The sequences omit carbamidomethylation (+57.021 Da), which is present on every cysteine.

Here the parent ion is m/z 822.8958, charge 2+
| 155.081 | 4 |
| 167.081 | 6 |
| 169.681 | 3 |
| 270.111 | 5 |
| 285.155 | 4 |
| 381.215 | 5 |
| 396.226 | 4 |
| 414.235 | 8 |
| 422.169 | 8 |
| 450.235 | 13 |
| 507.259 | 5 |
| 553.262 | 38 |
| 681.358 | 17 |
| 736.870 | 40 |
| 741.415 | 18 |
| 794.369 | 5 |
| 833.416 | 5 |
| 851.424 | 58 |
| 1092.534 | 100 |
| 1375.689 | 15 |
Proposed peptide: DGPP(ox)GLP(ox)GAP(ox)GPP(ox)GPP(ox)GK
Posterior probability: 0.35
Other possibilities: none of these [0.65]
Precursor neutral mass: 1643.777 Da
Labelled peaks:
m/z 414.235: y4
m/z 681.358: y7
m/z 851.424: y9
m/z 1092.534: y12
m/z 1375.689: y15
m/z 736.870: y16²⁺
m/z 270.111: b3
m/z 553.262: b6
m/z 794.369: b9
m/z 396.226: y4-H2O
m/z 422.169: b5-H2O
m/z 155.081: int GP
m/z 381.215: int PP(ox)GL

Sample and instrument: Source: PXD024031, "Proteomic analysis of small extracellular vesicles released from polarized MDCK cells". Organism: Canis lupus familiaris. Sample conditions: strain: MDCK; material: small extracellular vesicles (100,000 g pellet) from conditioned medium; medium: culture medium without fetal bovine serum. Protease: trypsin. Instrument = Q Exactive.